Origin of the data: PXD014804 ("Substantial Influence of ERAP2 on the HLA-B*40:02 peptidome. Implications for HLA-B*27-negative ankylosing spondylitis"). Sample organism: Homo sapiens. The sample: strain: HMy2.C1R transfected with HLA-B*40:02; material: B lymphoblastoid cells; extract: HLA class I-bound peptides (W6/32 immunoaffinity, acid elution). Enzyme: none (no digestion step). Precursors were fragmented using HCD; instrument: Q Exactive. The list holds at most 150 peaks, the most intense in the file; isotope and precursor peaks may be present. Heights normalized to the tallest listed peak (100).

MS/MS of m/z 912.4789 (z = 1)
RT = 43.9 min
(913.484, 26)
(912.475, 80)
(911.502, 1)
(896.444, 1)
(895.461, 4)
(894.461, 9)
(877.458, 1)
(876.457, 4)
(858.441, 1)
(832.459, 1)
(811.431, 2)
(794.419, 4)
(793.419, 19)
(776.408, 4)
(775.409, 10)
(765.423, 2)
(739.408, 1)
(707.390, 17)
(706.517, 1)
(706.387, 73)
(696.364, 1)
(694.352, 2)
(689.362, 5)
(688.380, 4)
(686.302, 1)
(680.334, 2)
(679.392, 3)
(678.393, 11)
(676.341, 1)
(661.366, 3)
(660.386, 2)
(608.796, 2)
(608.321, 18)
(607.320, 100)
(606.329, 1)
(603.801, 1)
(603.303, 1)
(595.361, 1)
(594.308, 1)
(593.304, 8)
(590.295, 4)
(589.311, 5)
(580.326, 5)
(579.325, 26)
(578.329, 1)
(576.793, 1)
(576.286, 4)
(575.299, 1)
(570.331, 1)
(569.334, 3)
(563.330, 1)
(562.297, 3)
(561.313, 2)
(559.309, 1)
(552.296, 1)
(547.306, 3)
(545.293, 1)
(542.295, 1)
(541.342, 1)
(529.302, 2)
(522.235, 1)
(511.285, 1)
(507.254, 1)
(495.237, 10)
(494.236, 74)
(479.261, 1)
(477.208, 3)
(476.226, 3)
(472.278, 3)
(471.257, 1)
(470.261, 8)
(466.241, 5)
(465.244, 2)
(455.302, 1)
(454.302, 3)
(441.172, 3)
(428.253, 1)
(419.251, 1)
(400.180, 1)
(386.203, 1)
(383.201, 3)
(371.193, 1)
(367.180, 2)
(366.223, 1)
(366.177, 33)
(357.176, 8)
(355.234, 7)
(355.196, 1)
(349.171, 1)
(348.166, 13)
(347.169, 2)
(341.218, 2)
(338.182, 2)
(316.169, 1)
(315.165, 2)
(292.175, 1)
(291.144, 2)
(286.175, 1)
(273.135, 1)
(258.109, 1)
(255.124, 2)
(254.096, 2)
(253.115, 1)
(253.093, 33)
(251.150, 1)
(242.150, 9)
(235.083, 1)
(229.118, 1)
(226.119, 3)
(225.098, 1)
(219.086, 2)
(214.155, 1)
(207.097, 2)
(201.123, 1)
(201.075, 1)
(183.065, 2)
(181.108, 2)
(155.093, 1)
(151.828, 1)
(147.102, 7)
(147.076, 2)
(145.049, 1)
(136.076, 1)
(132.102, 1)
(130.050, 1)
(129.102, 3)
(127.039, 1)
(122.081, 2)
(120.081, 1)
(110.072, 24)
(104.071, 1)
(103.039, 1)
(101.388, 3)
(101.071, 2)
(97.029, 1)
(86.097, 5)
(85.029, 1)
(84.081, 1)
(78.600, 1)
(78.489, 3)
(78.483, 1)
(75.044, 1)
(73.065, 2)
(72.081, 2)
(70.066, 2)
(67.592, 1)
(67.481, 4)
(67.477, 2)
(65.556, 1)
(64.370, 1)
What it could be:
#1 HDIQIVST - confident
Molecular formula: C39H65N11O14
Monoisotopic mass: 911.4712 Da
Error: +0.4 ppm
Share of listed intensity explained: 81%
Bonds covered: 6 of 7
Protein match: Nuclear pore membrane glycoprotein 210 (NUP210, Q8TEM1)
Marked peaks: imm(V) = 72.081; imm(L/I) = 86.097; imm(Q) = 101.071; imm(H) = 110.072; int DI-28 = 201.123; y2 = 207.097; int IQ-28 = 214.155; a2 = 225.098; int DI = 229.118; int IQ = 242.150; b2 = 253.093; b2 13C = 254.096; a3 = 338.182; int QIV = 341.218; int IQI = 355.234; int DIQ = 357.176; b3 = 366.177; b3 13C = 367.180; y4 = 419.251; int QIVS = 428.253; int IQIV = 454.302; int IQIV 13C = 455.302; a4 = 466.241; int DIQI = 470.261; b4-18 = 476.226; b4-17 = 477.208; b4 = 494.236; b4 13C = 495.237; y5-18 = 529.302; y5 = 547.306; a5 = 579.325; a5 13C = 580.326; b5-18 = 589.311; b5-17 = 590.295; b5 = 607.320; b5 13C = 608.321; y6 = 660.386; a6 = 678.393; a6 13C = 679.392; b6-18 = 688.380; b6-17 = 689.362; b6 = 706.387; b6 13C = 707.390; a7 = 765.423; b7 = 793.419; b7 13C = 794.419; precursor-18 = 894.461; precursor-18 13C = 895.461; precursor = 912.475; precursor 13C = 913.484